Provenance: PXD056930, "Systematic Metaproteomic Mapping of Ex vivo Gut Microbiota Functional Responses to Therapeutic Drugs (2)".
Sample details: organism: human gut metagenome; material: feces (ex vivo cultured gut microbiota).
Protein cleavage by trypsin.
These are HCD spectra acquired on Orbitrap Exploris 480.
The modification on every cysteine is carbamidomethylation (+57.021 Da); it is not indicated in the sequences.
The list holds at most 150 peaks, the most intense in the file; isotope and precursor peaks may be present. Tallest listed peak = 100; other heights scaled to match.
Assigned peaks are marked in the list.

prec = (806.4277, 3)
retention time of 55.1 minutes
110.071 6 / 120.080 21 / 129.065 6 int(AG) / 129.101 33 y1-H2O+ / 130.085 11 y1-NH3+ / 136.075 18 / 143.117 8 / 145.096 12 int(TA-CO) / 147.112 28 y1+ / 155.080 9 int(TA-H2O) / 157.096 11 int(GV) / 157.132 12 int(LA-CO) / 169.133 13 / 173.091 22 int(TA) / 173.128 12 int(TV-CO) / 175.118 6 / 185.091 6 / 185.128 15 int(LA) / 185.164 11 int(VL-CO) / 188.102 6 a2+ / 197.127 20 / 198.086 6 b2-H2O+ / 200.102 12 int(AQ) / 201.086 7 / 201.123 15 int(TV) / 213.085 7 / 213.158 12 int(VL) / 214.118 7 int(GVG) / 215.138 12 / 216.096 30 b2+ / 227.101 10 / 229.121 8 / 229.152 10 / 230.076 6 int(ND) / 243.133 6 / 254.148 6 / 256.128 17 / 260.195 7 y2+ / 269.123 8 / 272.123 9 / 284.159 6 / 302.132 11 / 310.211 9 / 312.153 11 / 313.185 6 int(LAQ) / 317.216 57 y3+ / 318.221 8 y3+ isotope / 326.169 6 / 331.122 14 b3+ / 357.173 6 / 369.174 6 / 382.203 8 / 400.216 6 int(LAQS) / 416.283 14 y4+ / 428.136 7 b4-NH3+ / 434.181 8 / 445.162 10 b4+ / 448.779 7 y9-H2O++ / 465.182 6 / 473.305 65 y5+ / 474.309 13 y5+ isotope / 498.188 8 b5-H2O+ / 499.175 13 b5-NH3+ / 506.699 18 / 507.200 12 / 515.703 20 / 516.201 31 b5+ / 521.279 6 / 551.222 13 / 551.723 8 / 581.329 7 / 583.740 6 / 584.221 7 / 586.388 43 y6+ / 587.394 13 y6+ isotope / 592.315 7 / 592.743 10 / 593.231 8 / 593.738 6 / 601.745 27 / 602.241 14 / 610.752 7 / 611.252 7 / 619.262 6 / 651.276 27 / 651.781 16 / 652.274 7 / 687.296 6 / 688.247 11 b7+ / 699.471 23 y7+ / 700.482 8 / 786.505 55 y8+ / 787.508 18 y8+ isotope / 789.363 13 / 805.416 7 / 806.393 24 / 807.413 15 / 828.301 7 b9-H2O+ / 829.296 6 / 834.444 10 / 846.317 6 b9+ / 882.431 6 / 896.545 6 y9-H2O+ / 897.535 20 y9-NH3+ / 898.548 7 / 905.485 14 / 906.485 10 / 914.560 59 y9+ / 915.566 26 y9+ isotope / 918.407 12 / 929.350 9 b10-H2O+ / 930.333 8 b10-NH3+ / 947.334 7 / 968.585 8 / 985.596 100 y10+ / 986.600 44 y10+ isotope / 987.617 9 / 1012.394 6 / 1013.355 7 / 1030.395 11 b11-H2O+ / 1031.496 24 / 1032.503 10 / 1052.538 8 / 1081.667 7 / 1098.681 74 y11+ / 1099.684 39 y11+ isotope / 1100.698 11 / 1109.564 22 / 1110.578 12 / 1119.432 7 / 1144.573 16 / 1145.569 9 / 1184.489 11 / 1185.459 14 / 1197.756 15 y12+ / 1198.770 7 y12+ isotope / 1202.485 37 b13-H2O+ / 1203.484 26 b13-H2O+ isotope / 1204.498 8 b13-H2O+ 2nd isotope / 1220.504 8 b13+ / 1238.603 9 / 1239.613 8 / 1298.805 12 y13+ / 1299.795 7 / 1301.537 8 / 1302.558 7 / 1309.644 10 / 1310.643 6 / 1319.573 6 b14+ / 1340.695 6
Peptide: TNDNAGDGTTTATVLAQSIIGVGLK
Assignment confidence: 90%
Calculated mass: 2416.2445 Da; Bonds covered: 19 of 24; Order not shown by the fragments: T1-N2, G6-D7, G8-T9, T10-A12